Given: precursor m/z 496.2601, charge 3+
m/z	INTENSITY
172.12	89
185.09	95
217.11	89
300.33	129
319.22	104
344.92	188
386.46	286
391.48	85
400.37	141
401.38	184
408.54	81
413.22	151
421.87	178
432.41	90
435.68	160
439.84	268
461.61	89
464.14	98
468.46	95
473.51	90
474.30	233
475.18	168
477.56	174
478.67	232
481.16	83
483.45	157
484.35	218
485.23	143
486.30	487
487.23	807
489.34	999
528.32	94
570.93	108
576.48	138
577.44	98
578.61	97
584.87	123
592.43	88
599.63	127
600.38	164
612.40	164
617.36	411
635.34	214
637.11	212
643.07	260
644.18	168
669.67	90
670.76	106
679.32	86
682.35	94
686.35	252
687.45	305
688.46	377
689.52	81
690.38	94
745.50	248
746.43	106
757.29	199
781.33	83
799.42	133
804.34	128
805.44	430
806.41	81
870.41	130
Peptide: ISNHSFLAQGIGDK
How sure: 0.99
PTMs: none | Molecular formula: C65H103N19O21 | Mass error: +0.6 ppm | Explained intensity: 32% | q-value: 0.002 | Measured neutral mass: 1485.758 Da
Annotation: [(489.34, "y5"), (617.36, "y6"), (688.46, "y7"), (687.45, "y13++"), (686.35, "b6"), (344.92, "y7++"), (401.38, "y8++"), (435.68, "b8++"), (400.37, "b7++"), (799.42, "b7"), (870.41, "b8"), (584.87, "b11++"), (319.22, "y3"), (528.32, "b10++"), (432.41, "y4"), (689.52, "y7 iso1")]

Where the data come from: The study's record names Bathymodiolus thermophilus and Bathymodiolus azoricus. Sample conditions: material: gill tissue. The digestion used trypsin. Fragments were measured at unit resolution, so match them within 0.5 m/z.